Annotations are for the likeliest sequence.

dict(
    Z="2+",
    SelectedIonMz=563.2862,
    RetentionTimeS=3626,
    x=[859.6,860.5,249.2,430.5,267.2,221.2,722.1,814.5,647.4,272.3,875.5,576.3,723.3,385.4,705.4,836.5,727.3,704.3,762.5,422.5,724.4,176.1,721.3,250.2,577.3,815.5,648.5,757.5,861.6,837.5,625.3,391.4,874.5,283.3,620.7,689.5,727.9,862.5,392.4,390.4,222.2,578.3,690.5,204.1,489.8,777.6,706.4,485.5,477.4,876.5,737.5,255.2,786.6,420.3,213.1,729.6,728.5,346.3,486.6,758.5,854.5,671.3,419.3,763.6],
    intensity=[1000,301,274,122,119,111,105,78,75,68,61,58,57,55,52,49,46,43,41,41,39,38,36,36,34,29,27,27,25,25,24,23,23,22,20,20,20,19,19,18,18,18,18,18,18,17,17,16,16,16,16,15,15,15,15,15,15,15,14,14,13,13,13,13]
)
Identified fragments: y2+ +PR 272.3, y3+ +I 385.4, y5+ +VY 647.4, y6+ +D 762.5, y7+ +P 859.6, y7++ 430.5, b2+ +EH 267.2, b2-H2O+ 249.2, b7-H2O+ 836.5, y5+ iso1 648.5, y6+ iso1 763.6, b7-H2O+ iso1 837.5, y7+ iso1 860.5
Peptide call: EHPDVYIPR (almost certain, 99%)
Molecular formula: C51H76N14O15
Mass error: -3.2 ppm
Share of listed intensity explained: 59%
Backbone bonds with an ion: 5 of 8
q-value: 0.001
From protein: Ribonuclease R (rnr, A0A1Z3NC29)
Residues: 27-35
Taxon: Bdellovibrio bacteriovorus

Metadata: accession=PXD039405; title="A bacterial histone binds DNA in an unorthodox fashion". Sample details: organism: Bdellovibrio bacteriovorus; material: cells; extract: sucrose gradient top fraction (soluble cytosolic proteins); method: LTQ Orbitrap Velos, CID, 120 min stepped gradient. Protein cleavage by trypsin. Fragmentation method: CID. Fragment tolerance: 0.5 m/z.